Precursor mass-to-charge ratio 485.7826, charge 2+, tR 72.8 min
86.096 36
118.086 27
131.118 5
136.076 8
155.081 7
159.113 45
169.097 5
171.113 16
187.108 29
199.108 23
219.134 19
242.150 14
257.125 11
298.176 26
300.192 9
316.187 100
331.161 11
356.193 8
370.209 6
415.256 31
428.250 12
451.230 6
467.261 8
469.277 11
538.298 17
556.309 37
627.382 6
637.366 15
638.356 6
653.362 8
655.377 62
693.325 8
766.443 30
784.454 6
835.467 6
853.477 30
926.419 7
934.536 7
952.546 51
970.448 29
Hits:
1. SVLQGAVPTV - very strong
Chemical formula: C43H75N11O14 | Calculated monoisotopic mass: 969.5495 Da | Intensity explained: 81% | Backbone bonds with an ion: 7 of 9 | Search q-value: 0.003 | Species: Homo sapiens | Precursor neutral mass: 969.551 Da
Peak annotations: y1 at 118.09, y2 at 219.13, y3 at 316.19, y4 at 415.26, y8 at 784.45, b2 at 187.11, b3 at 300.19, b4 at 428.25, b6 at 556.31, b7 at 655.38, b9 at 853.48, y3-H2O at 298.18, y7-H2O at 653.36, y8-H2O at 766.44, b2-H2O at 169.10, b5-H2O at 467.26, b6-H2O at 538.30, b7-H2O at 637.37, b7-NH3 at 638.36, b9-H2O at 835.47, a2 at 159.11, a7 at 627.38, internal AV at 171.11, internal PT at 199.11, internal LQ at 242.15, internal QGA at 257.13, internal QGAV at 356.19, internal LQGA at 370.21, imm. L/I at 86.10

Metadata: The sample was taken from Homo sapiens. Enzyme field: none; sample not digested. Acquired on Orbitrap Fusion.